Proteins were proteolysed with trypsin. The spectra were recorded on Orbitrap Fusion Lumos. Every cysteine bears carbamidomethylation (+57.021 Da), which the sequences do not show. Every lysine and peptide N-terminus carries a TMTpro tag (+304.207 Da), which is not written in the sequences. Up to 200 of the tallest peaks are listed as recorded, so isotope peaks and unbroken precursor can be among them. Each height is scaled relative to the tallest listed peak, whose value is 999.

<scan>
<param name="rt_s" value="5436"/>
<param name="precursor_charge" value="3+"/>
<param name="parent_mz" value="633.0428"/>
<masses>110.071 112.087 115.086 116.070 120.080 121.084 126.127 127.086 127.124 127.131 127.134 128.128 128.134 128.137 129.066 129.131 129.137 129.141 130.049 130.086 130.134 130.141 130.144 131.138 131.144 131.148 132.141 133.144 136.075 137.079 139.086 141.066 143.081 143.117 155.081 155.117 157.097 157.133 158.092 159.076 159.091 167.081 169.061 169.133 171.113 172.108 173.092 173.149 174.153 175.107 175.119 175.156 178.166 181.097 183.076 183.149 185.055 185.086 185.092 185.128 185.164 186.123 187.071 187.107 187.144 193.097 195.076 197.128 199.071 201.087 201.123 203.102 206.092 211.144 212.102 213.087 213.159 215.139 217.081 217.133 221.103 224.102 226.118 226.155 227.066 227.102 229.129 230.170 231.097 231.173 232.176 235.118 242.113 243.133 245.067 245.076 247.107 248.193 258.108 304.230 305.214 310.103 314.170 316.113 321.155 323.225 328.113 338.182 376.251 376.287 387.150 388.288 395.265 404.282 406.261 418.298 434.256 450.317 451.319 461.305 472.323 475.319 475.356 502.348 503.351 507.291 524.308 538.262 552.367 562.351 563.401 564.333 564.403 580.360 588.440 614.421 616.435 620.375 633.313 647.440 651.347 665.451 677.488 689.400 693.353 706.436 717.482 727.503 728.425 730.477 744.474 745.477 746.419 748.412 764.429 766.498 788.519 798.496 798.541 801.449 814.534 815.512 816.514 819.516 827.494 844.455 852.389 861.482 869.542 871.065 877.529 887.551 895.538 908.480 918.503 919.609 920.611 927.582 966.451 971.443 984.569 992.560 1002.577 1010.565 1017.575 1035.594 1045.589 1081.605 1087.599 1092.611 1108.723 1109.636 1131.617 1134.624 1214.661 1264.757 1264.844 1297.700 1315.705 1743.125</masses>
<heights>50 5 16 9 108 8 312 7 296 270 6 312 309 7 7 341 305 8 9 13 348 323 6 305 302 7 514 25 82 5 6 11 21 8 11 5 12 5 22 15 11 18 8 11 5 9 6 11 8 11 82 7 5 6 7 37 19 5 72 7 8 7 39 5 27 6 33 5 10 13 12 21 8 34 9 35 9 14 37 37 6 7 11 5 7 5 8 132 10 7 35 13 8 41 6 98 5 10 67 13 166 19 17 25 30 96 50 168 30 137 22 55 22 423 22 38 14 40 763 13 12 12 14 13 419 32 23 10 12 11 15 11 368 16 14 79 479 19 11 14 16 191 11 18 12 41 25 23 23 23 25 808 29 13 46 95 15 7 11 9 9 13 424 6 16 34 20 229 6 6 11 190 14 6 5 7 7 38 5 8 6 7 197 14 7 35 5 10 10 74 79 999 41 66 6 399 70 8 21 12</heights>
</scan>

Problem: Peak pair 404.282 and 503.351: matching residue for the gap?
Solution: Measured gap 99.069 versus residue mass 99.068: a match to valine (V).

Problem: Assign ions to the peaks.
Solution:
ion	m/z
b4	745.477
y1	451.319
tag reporter	132.141
b3	616.435
b5	816.514
b1	404.282
b2	503.351
y2	564.403
tag reporter	130.134
tag reporter	129.131
tag reporter	130.141
tag reporter	128.128
tag reporter	126.127
tag reporter	128.134
tag reporter	129.137
tag reporter	131.138
tag reporter	131.144
tag reporter	127.124
tag reporter	127.131
b7	1002.577
y3	665.451
b6	887.551
whole tag	305.214
a1	376.287
internal-DE	245.076
y4	766.498
internal-TT-H2O	185.092
internal-AAD	258.108
y8-H2O	1134.624
internal-LE	243.133
b8	1131.617
internal-AD	187.071
internal-DE-CO	217.081
internal-ET-H2O	213.087
internal-TL-CO	187.144
tag reporter	133.144
a4	717.482
internal-ADE	316.113
internal-EAAD	387.150
internal-TT	203.102
b10-H2O	1315.705
internal-AA	143.081
internal-LEA	314.170
internal-AA-CO	115.086
a5	788.519
internal-AD-CO	159.076
a3	588.440
internal-TL	215.139
y6	1010.565
y5	895.538
a2	475.356
y3-H2O	647.440
internal-EA	201.087
internal-TT-CO	175.107
y5-H2O	877.529
internal-ET	231.097
y7	1081.605
internal-VL	213.159
internal-VL-CO	185.164
tag reporter	129.141
tag reporter	131.148
internal-DE-H2O	227.066
b5-H2O	798.496
y6-H2O	992.560
internal-EA-H2O	183.076
tag reporter	128.137
tag reporter	130.144
internal-EA-CO	173.092
b9-H2O	1214.661
tag reporter	127.134
b7-H2O	984.569
b6-H2O	869.542
internal-TL-H2O	197.128

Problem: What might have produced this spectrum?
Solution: VVLEAADETTLK (confidence 0.99)
Probable co-eluting peptide: VPLLAEYR (2+, m/z 632.88): y1 175.119, y2 338.182, y4 538.262, b3 614.421, y5 651.347, b4 727.503, y6 764.429, b5 798.541, y7 861.482, b6 927.582